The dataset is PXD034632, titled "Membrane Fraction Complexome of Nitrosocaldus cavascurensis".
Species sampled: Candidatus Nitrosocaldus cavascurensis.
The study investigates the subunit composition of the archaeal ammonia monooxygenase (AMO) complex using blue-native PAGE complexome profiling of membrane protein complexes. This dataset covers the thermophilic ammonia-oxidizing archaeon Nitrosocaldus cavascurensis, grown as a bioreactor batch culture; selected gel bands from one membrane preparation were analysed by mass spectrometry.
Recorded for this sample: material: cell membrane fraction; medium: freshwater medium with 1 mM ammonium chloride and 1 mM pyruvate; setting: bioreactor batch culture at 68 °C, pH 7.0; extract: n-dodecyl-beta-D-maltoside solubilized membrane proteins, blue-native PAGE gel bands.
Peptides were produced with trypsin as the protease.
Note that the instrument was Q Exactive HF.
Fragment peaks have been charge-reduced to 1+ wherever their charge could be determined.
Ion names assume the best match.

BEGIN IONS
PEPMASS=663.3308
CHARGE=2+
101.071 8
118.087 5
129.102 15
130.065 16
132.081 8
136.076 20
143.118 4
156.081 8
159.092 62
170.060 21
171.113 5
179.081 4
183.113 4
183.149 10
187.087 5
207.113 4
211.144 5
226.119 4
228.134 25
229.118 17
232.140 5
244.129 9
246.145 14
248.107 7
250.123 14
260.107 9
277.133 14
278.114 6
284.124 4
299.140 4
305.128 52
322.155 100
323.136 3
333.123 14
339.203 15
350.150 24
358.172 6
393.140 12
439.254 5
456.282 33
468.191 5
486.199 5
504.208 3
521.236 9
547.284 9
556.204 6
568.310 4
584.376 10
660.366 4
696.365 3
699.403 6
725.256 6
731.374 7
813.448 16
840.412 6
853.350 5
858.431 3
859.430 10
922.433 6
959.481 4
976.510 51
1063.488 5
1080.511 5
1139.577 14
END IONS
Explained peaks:
101.071 Q immonium
118.087 y1
136.076 Y immonium
159.092 W immonium
183.149 internal-PI-28
211.144 internal-PI
228.134 y2-18
229.118 y2-17
244.129 internal-DK
246.145 y2
278.114 internal-YN
322.155 a2
339.203 internal-PIQ
350.150 b2
358.172 internal-NDK
393.140 internal-YND
439.254 y4-17
456.282 y4
521.236 internal-YNDK
556.204 internal-YYND
584.376 y5
699.403 y6
725.256 b5-17
813.448 y7
853.350 b6-17
959.481 y8-17
976.510 y8
1063.488 b8-17
1080.511 b8
1139.577 y9
Best hit: WYYNDKPIQV
Certainty: 0.99
Precursor mass error: +1.4 ppm | Share of listed intensity explained: 64% | Cleavages seen: 8 of 9 | Protein: Peptide/opine/nickel ABC uptake transporter, substrate-binding protein (NCAV_0776, A0A2K5AQR5) | Position in protein: 197-206 | Precursor neutral mass: 1324.647 Da